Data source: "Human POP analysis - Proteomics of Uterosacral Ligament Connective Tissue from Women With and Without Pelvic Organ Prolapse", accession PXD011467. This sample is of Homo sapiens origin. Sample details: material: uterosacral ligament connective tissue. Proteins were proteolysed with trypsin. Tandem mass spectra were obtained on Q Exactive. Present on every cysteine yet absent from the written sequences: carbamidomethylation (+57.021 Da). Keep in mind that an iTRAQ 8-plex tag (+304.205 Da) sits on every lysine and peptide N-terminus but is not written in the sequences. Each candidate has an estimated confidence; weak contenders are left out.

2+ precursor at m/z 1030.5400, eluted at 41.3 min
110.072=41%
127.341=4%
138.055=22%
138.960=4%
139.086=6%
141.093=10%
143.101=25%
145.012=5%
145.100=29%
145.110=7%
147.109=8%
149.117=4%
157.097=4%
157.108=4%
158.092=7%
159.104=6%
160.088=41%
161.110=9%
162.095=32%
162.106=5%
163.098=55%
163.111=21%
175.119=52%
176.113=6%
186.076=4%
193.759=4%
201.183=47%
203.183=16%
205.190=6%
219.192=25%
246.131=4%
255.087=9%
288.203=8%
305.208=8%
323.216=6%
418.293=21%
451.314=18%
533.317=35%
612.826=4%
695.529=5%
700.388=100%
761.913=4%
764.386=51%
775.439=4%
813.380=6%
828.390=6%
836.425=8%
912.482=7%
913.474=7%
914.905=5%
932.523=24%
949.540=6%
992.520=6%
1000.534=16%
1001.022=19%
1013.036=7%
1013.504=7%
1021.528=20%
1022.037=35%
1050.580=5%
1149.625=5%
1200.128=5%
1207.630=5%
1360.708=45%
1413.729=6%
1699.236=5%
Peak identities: y6 at 700.39 | y1 at 175.12 | y14^2+ at 764.39 | b10 at 1360.71 | H immonium at 110.07 | precursor-NH3^2+ at 1022.04 | b2 at 533.32 | b1 at 418.29 | precursor-H2O^2+ at 1021.53 | b5 at 836.43 | y2 at 288.20 | y8 at 912.48 | y1-NH3 at 158.09 | b7 at 992.52 | y15-NH3^2+ at 813.38 | y9-H2O at 1050.58 | y11-NH3 at 1207.63 | y10-H2O at 1149.63 | y1-H2O at 157.11 | y11^2+ at 612.83 | internal-GV at 157.10
Candidates, best first: {"IDSSEGVRPDGFAHIR": "99%"}
Modified residues: only the fixed ones
Calculated monoisotopic mass: 2059.0754 Da
Precursor error: -4.8 ppm
Intensity explained: 45%
Cleavages seen: 8 of 15
Source protein: Collagen alpha-3(VI) chain (COL6A3, P12111)
Species: Homo sapiens
Measured neutral mass: 2059.065 Da
Specificity: one end was not made by the enzyme